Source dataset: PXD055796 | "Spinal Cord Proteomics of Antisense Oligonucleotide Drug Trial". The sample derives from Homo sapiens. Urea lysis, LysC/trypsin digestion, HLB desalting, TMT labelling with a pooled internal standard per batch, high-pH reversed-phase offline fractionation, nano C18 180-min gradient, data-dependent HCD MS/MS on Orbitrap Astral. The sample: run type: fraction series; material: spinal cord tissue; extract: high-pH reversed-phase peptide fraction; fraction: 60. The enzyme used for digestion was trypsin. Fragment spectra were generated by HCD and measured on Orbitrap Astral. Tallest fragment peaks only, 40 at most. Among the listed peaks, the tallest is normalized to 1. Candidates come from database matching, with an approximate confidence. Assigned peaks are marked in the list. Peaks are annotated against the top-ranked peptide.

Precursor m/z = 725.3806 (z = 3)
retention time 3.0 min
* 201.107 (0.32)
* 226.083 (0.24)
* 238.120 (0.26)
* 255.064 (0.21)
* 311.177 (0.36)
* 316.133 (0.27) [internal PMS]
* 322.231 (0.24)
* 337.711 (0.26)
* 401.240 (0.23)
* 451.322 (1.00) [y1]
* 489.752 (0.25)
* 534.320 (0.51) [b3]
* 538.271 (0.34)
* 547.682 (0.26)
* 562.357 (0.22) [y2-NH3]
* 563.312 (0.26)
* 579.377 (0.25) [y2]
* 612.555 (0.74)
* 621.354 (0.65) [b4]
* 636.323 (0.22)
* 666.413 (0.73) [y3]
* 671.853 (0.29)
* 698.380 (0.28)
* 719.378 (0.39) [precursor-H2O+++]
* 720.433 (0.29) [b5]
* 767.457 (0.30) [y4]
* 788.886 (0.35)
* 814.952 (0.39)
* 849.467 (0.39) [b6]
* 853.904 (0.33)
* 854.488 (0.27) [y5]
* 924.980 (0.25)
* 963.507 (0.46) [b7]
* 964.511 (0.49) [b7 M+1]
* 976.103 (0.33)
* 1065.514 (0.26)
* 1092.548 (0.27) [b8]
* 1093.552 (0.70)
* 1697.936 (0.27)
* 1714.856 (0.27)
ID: [+304.2071]-SAASVENEPMSTSQK[+304.2071] (high, 99%)
Modifications: a TMTpro tag on the N-terminus and a TMTpro tag on K15
Calculated monoisotopic mass: 2173.1182 Da
Precursor mass error: +0.8 ppm
Bond coverage: 11 of 14
Protein: Very large A-kinase anchor protein (CRYBG3, Q68DQ2)
Organism: Homo sapiens
Measured neutral mass: 2173.120 Da